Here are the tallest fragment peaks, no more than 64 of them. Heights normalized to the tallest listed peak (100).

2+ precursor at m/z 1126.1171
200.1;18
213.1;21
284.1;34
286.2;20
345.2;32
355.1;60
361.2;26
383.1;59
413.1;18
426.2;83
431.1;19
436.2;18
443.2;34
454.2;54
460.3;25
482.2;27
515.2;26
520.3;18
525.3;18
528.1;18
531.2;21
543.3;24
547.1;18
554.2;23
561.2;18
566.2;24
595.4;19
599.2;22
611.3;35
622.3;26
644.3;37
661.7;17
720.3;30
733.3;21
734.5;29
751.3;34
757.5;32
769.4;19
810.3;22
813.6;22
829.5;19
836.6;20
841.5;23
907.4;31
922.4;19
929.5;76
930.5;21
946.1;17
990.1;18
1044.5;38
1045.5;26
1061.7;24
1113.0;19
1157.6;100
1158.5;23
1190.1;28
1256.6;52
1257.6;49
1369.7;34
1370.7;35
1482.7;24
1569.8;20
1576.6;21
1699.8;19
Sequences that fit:
1) APDAVVESLLVLDATLGQNGLR, probability 0.99
Formula: C98H167N27O33
Theoretical neutral mass: 2250.2220 Da
Mass error: -1.0 ppm
Matched intensity: 49%
Bond coverage: 13 of 21
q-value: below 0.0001
Protein: Signal recognition particle receptor FtsY (ftsY, Q118A5)
Protein positions: 466-487
Measured neutral mass: 2250.220 Da
Order taken from the database: A1-D3, V6-E7, A14-T15, G17-N19, G20-R22
Marked peaks:
200.1;18 = none
213.1;21 = none
284.1;34 = b(3)
286.2;20 = none
345.2;32 = y(3)
355.1;60 = b(4)
361.2;26 = none
383.1;59 = none
413.1;18 = none
426.2;83 = a(5)
431.1;19 = none
436.2;18 = b(5)-H2O
443.2;34 = none
454.2;54 = b(5)
460.3;25 = none
482.2;27 = none
515.2;26 = none
520.3;18 = none
525.3;18 = a(6)
528.1;18 = none
531.2;21 = none
543.3;24 = none
547.1;18 = none
554.2;23 = none
561.2;18 = none
566.2;24 = none
595.4;19 = none
599.2;22 = none
611.3;35 = none
622.3;26 = none
644.3;37 = y(6)
661.7;17 = none
720.3;30 = none
733.3;21 = none
734.5;29 = none
751.3;34 = b(8)-H2O
757.5;32 = y(7)
769.4;19 = b(8)
810.3;22 = none
813.6;22 = none
829.5;19 = none
836.6;20 = none
841.5;23 = none
907.4;31 = none
922.4;19 = none
929.5;76 = y(9)
930.5;21 = y(9) M+1
946.1;17 = none
990.1;18 = none
1044.5;38 = y(10)
1045.5;26 = y(10) M+1
1061.7;24 = none
1113.0;19 = none
1157.6;100 = y(11)
1158.5;23 = y(11) M+1
1190.1;28 = none
1256.6;52 = y(12)
1257.6;49 = y(12) M+1
1369.7;34 = y(13)
1370.7;35 = y(13) M+1
1482.7;24 = y(14)
1569.8;20 = y(15)
1576.6;21 = none
1699.8;19 = none

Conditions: Species sampled: Trichodesmium erythraeum IMS101. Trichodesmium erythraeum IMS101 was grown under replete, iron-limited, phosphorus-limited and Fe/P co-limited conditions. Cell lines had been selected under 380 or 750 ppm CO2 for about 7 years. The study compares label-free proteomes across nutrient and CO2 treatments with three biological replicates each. Proteolytic enzyme: trypsin. Mass spectrometer used: Orbitrap Fusion. MS2 resolution: low (0.5 m/z tolerance).